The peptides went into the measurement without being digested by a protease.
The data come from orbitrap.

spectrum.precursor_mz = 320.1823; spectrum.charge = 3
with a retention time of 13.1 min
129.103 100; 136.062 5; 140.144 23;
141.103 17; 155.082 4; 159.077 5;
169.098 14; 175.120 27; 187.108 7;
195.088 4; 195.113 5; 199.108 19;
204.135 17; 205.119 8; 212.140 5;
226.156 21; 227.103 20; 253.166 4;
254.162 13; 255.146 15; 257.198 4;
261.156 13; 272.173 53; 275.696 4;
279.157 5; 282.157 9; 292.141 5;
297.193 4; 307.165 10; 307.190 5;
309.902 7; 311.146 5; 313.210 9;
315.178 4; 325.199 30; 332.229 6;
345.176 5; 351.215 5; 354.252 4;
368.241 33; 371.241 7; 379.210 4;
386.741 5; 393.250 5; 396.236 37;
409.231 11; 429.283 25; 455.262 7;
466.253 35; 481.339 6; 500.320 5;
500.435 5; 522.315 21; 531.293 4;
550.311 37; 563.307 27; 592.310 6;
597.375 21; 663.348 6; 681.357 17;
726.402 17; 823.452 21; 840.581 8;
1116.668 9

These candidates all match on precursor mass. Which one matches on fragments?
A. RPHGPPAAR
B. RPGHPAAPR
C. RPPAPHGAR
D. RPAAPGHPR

Option D: RPAAPGHPR. Ion matches (b and y): 2 for A, 3 for B, 3 for C and 11 for D.

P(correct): 99%
Fragment matches: 175.120 is y1; 205.119 is y3^2+; 254.162 is b2; 255.146 is y2-17; 272.173 is y2; 282.157 is y5^2+; 292.141 is int(PGH); 307.190 is b3-18; 325.199 is b3; 368.241 is a4; 379.210 is b4-17; 396.236 is b4; 409.231 is y3; 466.253 is y4; 522.315 is a6; 550.311 is b6; 563.307 is y5